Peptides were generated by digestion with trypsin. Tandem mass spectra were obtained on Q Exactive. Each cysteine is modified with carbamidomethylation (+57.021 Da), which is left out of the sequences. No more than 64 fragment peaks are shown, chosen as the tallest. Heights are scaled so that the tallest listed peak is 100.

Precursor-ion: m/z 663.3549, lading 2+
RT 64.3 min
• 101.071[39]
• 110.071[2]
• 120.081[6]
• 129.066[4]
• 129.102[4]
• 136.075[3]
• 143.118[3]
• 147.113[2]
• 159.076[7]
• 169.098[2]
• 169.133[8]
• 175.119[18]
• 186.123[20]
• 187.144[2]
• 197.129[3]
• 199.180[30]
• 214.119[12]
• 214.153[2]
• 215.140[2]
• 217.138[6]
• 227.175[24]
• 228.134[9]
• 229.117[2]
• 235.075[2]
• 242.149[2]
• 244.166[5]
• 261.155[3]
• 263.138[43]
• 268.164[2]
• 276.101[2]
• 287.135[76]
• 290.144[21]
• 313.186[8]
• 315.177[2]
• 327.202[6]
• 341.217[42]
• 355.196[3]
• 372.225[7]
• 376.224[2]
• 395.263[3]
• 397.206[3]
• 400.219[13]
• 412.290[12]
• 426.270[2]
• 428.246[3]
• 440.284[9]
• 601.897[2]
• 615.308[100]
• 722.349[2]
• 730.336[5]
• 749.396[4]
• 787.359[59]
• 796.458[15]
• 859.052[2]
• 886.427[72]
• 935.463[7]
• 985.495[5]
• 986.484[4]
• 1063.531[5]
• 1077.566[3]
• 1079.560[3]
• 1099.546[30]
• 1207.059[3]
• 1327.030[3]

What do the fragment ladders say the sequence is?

A neutral mass of 1324.695 Da follows from the precursor at m/z 663.3549 with charge 2+.

With water plus a proton (19.018) as the starting point, the y ladder from the C-terminus reads:
y1 175.119: +156.101 = R
y2 290.144: +115.025 = D
y? 615.308: +325.164 = residues left unassigned
y? 730.336: +115.028 = D
y? 787.359: +57.023 = G
y? 886.427: +99.068 = V
y? 985.495: +99.068 = V
y? 1099.546: +114.051 = N
Subtracting the last y ion from MH+: 226.16 = possibly L/I + L/I

b series, N-terminal residue first, counted from a proton (1.007):
b2 227.175: +226.168 = possibly L/I + L/I
b3 341.217: +114.042 = N
b4 440.284: +99.067 = V

Sequence with mass gaps: [gap 226.168]NVVGD[gap 325.164]DR.

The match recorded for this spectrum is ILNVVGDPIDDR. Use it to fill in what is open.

IL accounts for the 226.168 gap (calc. 226.168).
PID accounts for the 325.164 gap (calc. 325.164).
The whole peptide comes to 1324.699 Da, against 1324.695 measured.

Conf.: very strong, 99%
Assigned peaks:
175.119  y1
186.123  int. NV-CO
199.180  a2
214.119  int. NV
227.175  b2
228.134  int. LN
229.117  int. ID
290.144  y2
313.186  int. NVV
327.202  int. LNV
341.217  b3
412.290  a4
426.270  int. LNVV
440.284  b4
615.308  y5
730.336  y6
787.359  y7
886.427  y8
985.495  y9
1099.546  y10